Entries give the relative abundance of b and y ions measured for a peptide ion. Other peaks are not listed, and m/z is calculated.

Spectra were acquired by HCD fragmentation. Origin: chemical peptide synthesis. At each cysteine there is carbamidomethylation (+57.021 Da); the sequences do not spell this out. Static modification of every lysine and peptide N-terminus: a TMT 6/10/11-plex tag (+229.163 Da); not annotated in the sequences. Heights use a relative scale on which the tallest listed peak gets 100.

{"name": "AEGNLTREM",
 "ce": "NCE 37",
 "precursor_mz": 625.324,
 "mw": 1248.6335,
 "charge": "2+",
 "msms": [[150.058, 8, "y1"], [279.101, 2, "y2"], [301.207, 24, "b1"], [430.250, 28, "b2"], [435.202, 9, "y3"], [486.277, 45, "b7++"], [487.271, 14, "b3"], [536.250, 8, "y4"], [550.799, 19, "b8++"], [601.314, 100, "b4"], [649.334, 6, "y5"], [714.398, 51, "b5"], [763.377, 4, "y6"], [815.446, 21, "b6"], [820.398, 42, "y7"], [949.441, 21, "y8"]]}

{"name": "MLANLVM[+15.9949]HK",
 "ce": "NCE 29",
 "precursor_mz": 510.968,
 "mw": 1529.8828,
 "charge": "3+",
 "msms": [[257.171, 49, "y2++"], [330.689, 62, "y3++"], [361.211, 4, "b1"], [376.276, 63, "y1"], [380.223, 20, "y4++"], [436.765, 16, "y5++"], [474.295, 11, "b2"], [493.786, 3, "y6++"], [513.335, 95, "y2"], [529.305, 1, "y7++"], [545.332, 14, "b3"], [578.314, 5, "b8++"], [659.375, 100, "b4"], [660.370, 91, "y3"], [759.438, 5, "y4"], [772.459, 84, "b5"], [871.527, 31, "b6"], [872.523, 13, "y5"], [1018.563, 7, "b7"]]}

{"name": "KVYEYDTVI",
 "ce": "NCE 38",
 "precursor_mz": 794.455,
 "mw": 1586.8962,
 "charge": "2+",
 "msms": [[231.170, 3, "y2"], [489.805, 22, "b4++"], [571.337, 7, "b5++"], [587.428, 6, "b1"], [628.850, 100, "b6++"], [679.374, 28, "b7++"], [686.497, 3, "b2"], [728.908, 4, "b8++"], [849.560, 2, "b3"], [978.602, 4, "b4"], [1141.666, 1, "b5"], [1256.693, 6, "b6"], [1357.740, 2, "b7"]]}

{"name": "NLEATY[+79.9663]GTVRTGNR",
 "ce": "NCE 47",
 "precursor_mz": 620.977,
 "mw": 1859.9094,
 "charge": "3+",
 "msms": [[175.119, 68, "y1"], [289.162, 6, "y2"], [302.170, 7, "y5++"], [344.213, 100, "b1"], [346.183, 26, "y3"], [351.704, 10, "y6++"], [402.228, 4, "y7++"], [430.738, 6, "y8++"], [447.231, 38, "y4"], [457.297, 63, "b2"], [552.253, 4, "y9++"], [586.340, 74, "b3"], [602.777, 1, "y10++"], [638.296, 2, "y11++"], [657.377, 27, "b4"], [758.425, 11, "b5"], [860.470, 1, "y8"], [1001.454, 1, "b6"], [1058.476, 1, "b7"]]}

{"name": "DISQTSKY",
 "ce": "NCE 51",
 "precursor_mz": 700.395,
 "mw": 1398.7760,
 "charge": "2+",
 "msms": [[345.197, 100, "b1"], [458.281, 15, "b2"], [539.339, 4, "y2"], [545.313, 14, "b3"], [626.371, 4, "y3"], [673.372, 7, "b4"], [727.419, 2, "y4"], [774.419, 2, "b5"]]}

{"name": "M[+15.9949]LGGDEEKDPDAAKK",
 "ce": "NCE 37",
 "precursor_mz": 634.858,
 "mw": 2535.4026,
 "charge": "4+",
 "msms": [[367.270, 1, "y2++"], [376.276, 5, "y1"], [377.206, 3, "b1"], [402.789, 2, "y3++"], [438.308, 55, "y4++"], [490.290, 1, "b2"], [495.821, 1, "y5++"], [520.662, 6, "y8+++"], [544.347, 100, "y6++"], [563.677, 4, "y9+++"], [606.691, 21, "y10+++"], [664.040, 2, "y12+++"], [683.047, 8, "y13+++"], [719.360, 3, "b5"], [720.742, 8, "y14+++"], [725.368, 22, "b9++"], [831.408, 7, "b11++"], [875.608, 1, "y4"], [1024.067, 1, "y13++"], [1081.074, 7, "b14++"], [1087.688, 2, "y6"]]}